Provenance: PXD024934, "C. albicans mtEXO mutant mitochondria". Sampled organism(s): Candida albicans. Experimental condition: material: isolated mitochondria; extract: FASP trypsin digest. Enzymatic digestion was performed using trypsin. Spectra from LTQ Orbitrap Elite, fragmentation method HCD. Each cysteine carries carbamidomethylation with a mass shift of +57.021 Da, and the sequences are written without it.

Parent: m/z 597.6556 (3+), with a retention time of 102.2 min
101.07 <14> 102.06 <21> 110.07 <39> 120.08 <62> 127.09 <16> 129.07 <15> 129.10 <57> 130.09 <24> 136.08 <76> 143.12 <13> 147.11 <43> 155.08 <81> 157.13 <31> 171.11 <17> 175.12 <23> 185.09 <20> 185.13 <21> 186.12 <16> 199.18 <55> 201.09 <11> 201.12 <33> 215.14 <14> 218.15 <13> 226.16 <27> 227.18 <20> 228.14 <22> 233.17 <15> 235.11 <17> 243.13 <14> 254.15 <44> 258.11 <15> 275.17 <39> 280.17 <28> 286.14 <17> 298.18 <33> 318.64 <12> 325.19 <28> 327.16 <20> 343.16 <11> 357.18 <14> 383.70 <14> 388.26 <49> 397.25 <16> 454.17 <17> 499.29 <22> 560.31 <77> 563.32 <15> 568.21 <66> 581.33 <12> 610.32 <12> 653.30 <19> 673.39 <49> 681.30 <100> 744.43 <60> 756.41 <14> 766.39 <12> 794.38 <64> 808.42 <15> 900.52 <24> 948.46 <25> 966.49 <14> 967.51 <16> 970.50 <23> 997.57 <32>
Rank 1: DSNHNLLPGVAIGDIGAK - 0.99
Matched intensity: 69%; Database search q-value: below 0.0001; Source protein: Acyl-coenzyme A oxidase (PXP2, Q5AJD6); Neutral mass: 1789.945 Da
Fragment assignments:
  101.07 internal GA-CO
  110.07 Imm-H
  127.09 internal PG-CO
  129.07 internal GA
  129.10 y1-H2O
  130.09 y1-NH3
  143.12 internal VA-CO
  147.11 y1
  155.08 internal PG
  157.13 internal AI-CO
  171.11 internal VA
  185.13 internal AI
  199.18 internal LL-CO
  201.12 y2-NH3
  218.15 y2
  227.18 internal LL
  228.14 internal NL
  254.15 internal PGV
  275.17 y3
  286.14 internal IGD
  325.19 internal PGVA
  343.16 internal GDIG
  357.18 internal AIGD
  388.26 y4
  454.17 b4
  499.29 y11++
  560.31 y6
  568.21 b5
  653.30 a6
  673.39 y7
  681.30 b6
  744.43 y8
  766.39 a7
  794.38 b7
  900.52 y10
  948.46 b9
  997.57 y11